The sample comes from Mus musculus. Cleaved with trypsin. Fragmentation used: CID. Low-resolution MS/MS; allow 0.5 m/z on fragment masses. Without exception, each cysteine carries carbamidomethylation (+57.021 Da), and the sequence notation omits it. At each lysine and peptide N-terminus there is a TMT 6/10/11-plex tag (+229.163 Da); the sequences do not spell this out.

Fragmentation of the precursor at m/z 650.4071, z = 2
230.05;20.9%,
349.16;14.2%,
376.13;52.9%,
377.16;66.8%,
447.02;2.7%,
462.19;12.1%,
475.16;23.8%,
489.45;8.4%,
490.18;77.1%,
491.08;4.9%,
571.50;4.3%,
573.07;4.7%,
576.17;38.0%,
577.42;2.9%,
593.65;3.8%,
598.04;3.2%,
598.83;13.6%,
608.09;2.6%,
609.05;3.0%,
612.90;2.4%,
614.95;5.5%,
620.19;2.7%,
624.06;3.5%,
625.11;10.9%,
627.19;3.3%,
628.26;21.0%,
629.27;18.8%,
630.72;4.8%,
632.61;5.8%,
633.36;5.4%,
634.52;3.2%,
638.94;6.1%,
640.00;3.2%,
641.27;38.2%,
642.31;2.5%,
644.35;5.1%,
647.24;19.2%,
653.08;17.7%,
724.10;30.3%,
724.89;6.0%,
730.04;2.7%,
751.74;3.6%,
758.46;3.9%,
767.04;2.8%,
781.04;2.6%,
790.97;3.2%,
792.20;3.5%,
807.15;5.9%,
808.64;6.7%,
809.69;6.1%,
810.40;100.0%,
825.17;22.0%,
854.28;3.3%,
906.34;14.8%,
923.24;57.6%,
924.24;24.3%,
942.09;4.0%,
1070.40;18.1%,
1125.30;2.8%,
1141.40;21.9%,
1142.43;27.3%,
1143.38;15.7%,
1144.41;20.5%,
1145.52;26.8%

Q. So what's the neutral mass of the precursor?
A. The neutral mass is 1298.800 Da, from (m/z − 1.00728) × 2.

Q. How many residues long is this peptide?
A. 7 residues long.

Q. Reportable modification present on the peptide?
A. Modifications to report: none.

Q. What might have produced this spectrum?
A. FIYATVK
Reliability: 99%
Next best: none

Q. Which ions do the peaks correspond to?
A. {"y1": 376.13, "y2": 475.16, "y3": 576.17, "y4": 647.24, "y5": 810.40, "y6": 923.24, "b1": 377.16, "b2": 490.18, "b3": 653.08, "b4": 724.10, "b5": 825.17, "y5-H2O": 792.20, "b5-H2O": 807.15, "a1": 349.16, "a3": 625.11, "a2 or y6^2": 462.19, "b6-H2O or y6-NH3": 906.34, "precursor-H2O^2": 641.27, "b2 isotope": 491.08}

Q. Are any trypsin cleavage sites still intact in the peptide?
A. None.

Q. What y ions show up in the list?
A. y1, y2, y3, y4, y5 and y6.

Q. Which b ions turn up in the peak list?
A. b1, b2, b3, b4 and b5.

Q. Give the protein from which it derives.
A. Glutamate receptor ionotropic, NMDA 1 (Grin1, P35438), residues 679 to 685.